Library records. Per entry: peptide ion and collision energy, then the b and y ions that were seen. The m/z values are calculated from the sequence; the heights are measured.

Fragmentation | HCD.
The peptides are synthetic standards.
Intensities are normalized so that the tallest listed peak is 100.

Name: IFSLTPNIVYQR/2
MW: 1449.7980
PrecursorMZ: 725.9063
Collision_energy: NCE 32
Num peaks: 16
175.119 4 y1
261.160 18 b2
303.178 3 y2
348.192 13 b3
445.248 8 y7(2+)
466.241 7 y3
495.772 3 y8(2+)
562.324 2 b5
565.309 6 y4
678.393 4 y5
792.436 5 y6
889.489 100 y7
990.537 33 y8
1103.621 10 y9
1190.653 44 y10
1337.721 4 y11

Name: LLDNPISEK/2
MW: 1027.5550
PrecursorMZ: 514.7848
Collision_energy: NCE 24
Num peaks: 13
147.113 3 y1
227.175 31 b2
276.155 2 y2
342.202 7 b3
363.187 8 y3
456.245 4 b4
458.243 5 y8(2+)
553.298 1 b5
573.324 14 y5
666.382 2 b6
687.367 13 y6
802.394 100 y7
915.478 18 y8

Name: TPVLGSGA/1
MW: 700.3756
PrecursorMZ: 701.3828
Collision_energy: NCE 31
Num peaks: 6
199.108 32 b2
234.108 12 y3
298.176 100 b3
404.214 28 y5
411.260 51 b4
468.282 17 b5

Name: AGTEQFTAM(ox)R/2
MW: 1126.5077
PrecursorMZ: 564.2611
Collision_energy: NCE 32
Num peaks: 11
129.066 9 b2
175.119 36 y1
230.114 29 b3
321.157 8 y5(2+)
322.154 14 y2
359.156 13 b4
393.191 32 y3
494.239 74 y4
641.308 100 y5
769.366 69 y6
898.409 23 y7

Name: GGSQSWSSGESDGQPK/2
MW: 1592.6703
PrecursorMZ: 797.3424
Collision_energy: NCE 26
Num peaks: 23
202.082 5 b3
244.166 40 y2
330.141 9 b4
372.224 1 y3
417.173 15 b5
429.246 11 y4
544.273 5 y5
589.260 2 y11(2+)
603.252 10 b6
631.305 15 y6
690.284 5 b7
696.805 6 y13(2+)
740.321 3 y14(2+)
760.347 9 y7
777.316 3 b8
817.369 34 y8
904.401 46 y9
963.380 3 b10
991.433 100 y10
1165.439 3 b12
1177.512 40 y11
1264.544 37 y12
1350.519 8 b14

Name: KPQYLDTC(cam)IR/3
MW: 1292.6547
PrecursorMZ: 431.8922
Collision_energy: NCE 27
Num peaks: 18
175.119 23 y1
224.620 3 y3(2+)
226.155 22 b2
259.142 1 b4(2+)
275.144 9 y4(2+)
288.203 33 y2
315.684 1 b5(2+)
354.214 22 b3
373.198 1 b6(2+)
423.721 3 b7(2+)
448.234 55 y3
517.277 100 b4
549.281 56 y4
630.361 19 b5
664.308 64 y5
745.388 22 b6
777.392 4 y6
846.436 3 b7

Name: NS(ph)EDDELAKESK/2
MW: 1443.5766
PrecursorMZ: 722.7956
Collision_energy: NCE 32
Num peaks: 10
147.113 29 y1
234.145 100 y2
363.187 42 y3
491.282 49 y4
562.320 71 y5
675.404 52 y6
804.446 33 y7
919.473 55 y8
1034.500 64 y9
1163.543 20 y10

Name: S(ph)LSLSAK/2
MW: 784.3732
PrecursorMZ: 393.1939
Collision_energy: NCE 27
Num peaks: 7
147.113 64 y1
218.150 17 y2
281.090 7 b2
305.182 68 y3
418.266 21 y4
505.298 100 y5
618.382 8 y6

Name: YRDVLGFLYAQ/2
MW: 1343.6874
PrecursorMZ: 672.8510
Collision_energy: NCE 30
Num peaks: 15
147.076 100 y1
218.114 79 y2
320.172 2 b2
381.177 17 y3
426.224 7 b7(2+)
435.199 3 b3
482.766 5 b8(2+)
494.261 5 y4
534.267 5 b4
647.351 12 b5
704.373 10 b6
851.441 48 b7
964.525 89 b8
1127.588 49 b9
1198.625 36 b10

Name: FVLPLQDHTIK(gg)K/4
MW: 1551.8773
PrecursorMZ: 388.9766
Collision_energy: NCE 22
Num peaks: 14
147.113 4 y1
247.144 10 b2
360.228 10 b3
370.724 3 y5(2+)
389.251 100 y2
398.559 12 y9(3+)
428.238 7 y6(2+)
436.254 10 y10(3+)
457.281 9 b4
492.267 14 y7(2+)
548.809 5 y8(2+)
597.336 20 y9(2+)
603.382 2 y4
740.441 2 y5